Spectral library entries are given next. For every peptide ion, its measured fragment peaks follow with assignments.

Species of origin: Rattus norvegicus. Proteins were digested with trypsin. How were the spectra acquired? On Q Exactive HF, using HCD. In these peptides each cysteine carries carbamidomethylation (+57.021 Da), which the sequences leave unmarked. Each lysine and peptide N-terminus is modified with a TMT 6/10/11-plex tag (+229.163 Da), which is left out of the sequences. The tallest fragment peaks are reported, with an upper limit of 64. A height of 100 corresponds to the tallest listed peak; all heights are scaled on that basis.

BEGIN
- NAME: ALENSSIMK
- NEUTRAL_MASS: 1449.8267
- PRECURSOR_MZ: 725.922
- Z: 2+
100.113:12
110.072:11
136.076:21
173.150:7
175.119:11
175.157:8
230.171:100 <intact tag>
248.182:11
273.213:7 <a1>
301.208:19 <b1>
304.311:7
317.203:17
359.213:26
376.277:52 <y1>
402.291:6
414.291:13 <b2>
430.287:17
436.243:6
446.245:6 <y6-NH3 2+>
463.311:6
473.330:6
491.303:6
506.278:18
507.314:8 <y2>
543.333:9 <b3>
560.361:28
604.331:7
620.360:8
637.316:14
643.359:6
645.347:10
649.391:9
659.367:6
695.410:10
709.389:6
716.917:21 <parent-H2O 2+>
717.411:38 <parent-NH3 2+>
718.405:9
720.089:8
720.418:15
744.408:11 <b5>
748.425:13
794.464:6 <y5>
802.400:9
819.386:12
871.471:13
887.460:10
908.509:9 <y6>
927.463:15
943.504:6
944.521:8 <b7>
1002.544:6
1009.564:13
1010.069:28
1021.500:14
1037.548:6 <y7>
1075.556:7 <b8>
1150.627:6 <y8>
1292.698:9
1293.696:26
1294.705:28
1296.700:26
1297.687:16
1298.707:10
END
Probability: 99%

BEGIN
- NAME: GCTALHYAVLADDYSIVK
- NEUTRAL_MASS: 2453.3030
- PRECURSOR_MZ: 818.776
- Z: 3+
101.072:3
110.072:46 <imm. H>
120.081:7
136.076:14 <imm. Y>
175.120:5
230.171:21 <intact tag>
248.181:8
304.302:4
345.201:3
376.276:49 <y1>
421.231:10
434.734:4
435.229:60 <b6 2+>
456.136:7
462.270:4
472.302:4
475.345:32 <y2>
502.761:6
505.322:5
516.761:50 <b7 2+>
523.349:5
538.283:3
552.280:100 <b8 2+>
587.815:13
588.325:7
588.435:12 <y3>
601.814:46 <b9 2+>
618.411:5
619.308:13 <b4>
658.359:14 <b10 2+>
675.463:26 <y4>
683.268:3
693.869:7 <b11 2+>
694.384:4
704.403:4
706.396:7
732.393:43 <b5>
751.390:8 <b12 2+>
767.421:4
768.424:4
786.391:5
786.874:5
808.905:14 <b13 2+>
809.394:16
813.446:3
838.528:16 <y5>
869.451:11 <b6>
918.506:4 <y14 2+>
924.956:4
925.454:5
935.494:23
953.550:12 <y6>
981.991:3
1004.534:3
1050.545:5
1068.578:20 <y7>
1103.571:3
1139.616:27 <y8>
1149.606:3
1163.599:3
1252.700:19 <y9>
1351.782:5
1422.807:5 <y11>
1586.896:3
END
Probability: 99%